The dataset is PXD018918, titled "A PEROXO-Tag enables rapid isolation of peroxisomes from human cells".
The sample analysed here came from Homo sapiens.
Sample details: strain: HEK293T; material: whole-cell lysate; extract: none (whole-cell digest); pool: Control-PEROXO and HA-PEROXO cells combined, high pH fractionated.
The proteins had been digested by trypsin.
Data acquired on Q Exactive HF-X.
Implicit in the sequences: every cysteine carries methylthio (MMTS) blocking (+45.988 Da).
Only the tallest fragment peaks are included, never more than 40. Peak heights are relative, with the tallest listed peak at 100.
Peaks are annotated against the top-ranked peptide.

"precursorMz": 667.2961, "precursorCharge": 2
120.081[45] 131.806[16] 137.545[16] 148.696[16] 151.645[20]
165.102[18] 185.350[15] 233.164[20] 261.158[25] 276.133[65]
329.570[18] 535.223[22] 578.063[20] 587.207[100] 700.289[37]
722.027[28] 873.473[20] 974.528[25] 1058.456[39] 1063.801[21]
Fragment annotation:
  120.08 immonium F
  276.13 b2
  535.22 b4
  587.21 y5
  700.29 y6
  1058.46 y9
Top hit: FQMQVLPQCGH
Confidence: 90%
PTMs: only the fixed ones
Matched intensity: 53%
Cleavages seen: 4 of 10
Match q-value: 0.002
Precursor neutral mass: 1332.578 Da
Termini: one end was not made by the enzyme
Order taken from the database: F1-Q2, M3-Q4, P7-H11